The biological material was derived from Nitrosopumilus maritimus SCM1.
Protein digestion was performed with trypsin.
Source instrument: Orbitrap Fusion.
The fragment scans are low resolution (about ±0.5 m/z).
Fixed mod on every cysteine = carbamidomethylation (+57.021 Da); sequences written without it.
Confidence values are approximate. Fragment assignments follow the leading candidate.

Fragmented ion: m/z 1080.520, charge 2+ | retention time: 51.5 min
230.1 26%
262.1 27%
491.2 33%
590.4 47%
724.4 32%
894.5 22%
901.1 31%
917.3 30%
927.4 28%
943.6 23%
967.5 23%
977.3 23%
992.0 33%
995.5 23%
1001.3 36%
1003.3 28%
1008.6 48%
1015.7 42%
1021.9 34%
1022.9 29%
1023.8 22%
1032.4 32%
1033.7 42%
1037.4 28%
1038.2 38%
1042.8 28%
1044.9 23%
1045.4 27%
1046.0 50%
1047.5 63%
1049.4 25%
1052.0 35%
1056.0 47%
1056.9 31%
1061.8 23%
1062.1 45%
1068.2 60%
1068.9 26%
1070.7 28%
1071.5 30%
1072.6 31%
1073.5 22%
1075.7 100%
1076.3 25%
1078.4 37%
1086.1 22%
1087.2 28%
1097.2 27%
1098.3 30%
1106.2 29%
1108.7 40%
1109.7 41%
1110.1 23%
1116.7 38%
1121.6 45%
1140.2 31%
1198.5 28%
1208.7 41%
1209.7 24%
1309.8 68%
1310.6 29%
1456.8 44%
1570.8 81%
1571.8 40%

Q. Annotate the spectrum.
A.
ion	m/z
b2	230.1
y2	262.1
b4	491.2
b5	590.4
y6	724.4
y8	894.5
y9	1008.6
precursor-H2O++	1071.5
y10	1121.6
y11	1208.7
y11 M+1	1209.7
y12	1309.8
y12 M+1	1310.6
y13	1456.8
y14	1570.8
y14 M+1	1571.8

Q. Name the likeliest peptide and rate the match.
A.
* DNFNVNFTSINAVDSFLDK (secure)

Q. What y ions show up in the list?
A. y2, y6, y8, y9, y10, y11, y12, y13 and y14.

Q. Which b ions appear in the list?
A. b2, b4 and b5.

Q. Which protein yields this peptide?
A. GMP synthase [glutamine-hydrolyzing] (guaA, A9A5Z1), residues 262 to 280.

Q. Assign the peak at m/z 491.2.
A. That's b4 at m/z 491.2, in other words the first 4 residues (DNFN), charge 1+.